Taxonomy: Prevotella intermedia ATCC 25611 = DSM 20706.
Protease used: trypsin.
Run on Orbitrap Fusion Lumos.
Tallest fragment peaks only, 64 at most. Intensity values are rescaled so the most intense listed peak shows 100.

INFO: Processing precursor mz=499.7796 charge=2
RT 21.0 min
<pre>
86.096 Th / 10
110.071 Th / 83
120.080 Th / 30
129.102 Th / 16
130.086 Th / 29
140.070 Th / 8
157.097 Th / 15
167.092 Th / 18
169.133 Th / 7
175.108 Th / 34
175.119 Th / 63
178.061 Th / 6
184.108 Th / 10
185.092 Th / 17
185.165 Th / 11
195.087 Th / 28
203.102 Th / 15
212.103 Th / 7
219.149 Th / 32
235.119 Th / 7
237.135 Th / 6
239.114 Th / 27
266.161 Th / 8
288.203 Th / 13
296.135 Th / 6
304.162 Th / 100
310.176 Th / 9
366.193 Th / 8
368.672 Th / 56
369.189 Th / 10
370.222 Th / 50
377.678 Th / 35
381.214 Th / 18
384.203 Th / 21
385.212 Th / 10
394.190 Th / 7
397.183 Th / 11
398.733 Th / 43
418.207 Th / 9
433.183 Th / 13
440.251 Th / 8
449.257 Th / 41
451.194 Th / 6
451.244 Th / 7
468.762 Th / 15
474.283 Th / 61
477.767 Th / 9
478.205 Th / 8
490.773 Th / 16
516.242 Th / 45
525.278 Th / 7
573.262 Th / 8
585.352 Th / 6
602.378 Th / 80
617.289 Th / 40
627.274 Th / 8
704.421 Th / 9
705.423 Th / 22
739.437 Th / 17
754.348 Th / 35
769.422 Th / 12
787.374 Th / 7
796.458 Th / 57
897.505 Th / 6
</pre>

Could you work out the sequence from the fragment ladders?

Charge 2+ and m/z 499.7796 put the neutral mass of the precursor at 997.545 Da.

For the y series, read from the C-terminus and start from water plus a proton (19.018):
y1 175.119: +156.101 = R
y2 288.203: +113.084 = L/I
y3 474.283: +186.080 = W
y4 602.378: +128.095 = K
y5 739.437: +137.059 = H
y6 796.458: +57.021 = G
y7 897.505: +101.047 = T
Whole peptide (MH+) minus the last y ion: 101.05 = T

The b ions, taken from the N-terminus, build up from a proton (1.007):
b2 203.102: +202.095 = a gap that may be A + M, or T + T (this step gives no order)
b4 397.183: +194.081 = a gap that may be G + H (this step gives no order)
b5 525.278: +128.095 = K
Last b -> MH+ - H2O (whole peptide): 455.26 = a stretch of undetermined residues

The peptide assignment is TTGHKWLR, for which the calculated mass is 997.546 Da. The mass differences alone cannot distinguish L from I.

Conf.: confident, 99%
Annotated peaks: [(110.071, "immonium H"), (602.378, "y4"), (175.119, "y1"), (474.283, "y3"), (796.458, "y6"), (370.222, "y5^2+"), (398.733, "y6^2+"), (449.257, "y7^2+"), (175.108, "a2"), (195.087, "GH internal"), (167.092, "GH-28 internal"), (739.437, "y5"), (185.092, "b2-18"), (490.773, "precursor-18^2+"), (203.102, "b2"), (288.203, "y2"), (397.183, "b4"), (369.189, "a4"), (86.096, "immonium L/I"), (266.161, "HK internal"), (440.251, "y7-18^2+"), (525.278, "b5"), (897.505, "y7"), (585.352, "y4-17"), (296.135, "TGH internal")]
Likely co-fragmented peptide: FVHTPDER/2 at m/z 500.75, with y2 304.162, b3 384.203, y4 516.242, y5 617.289, y6 754.348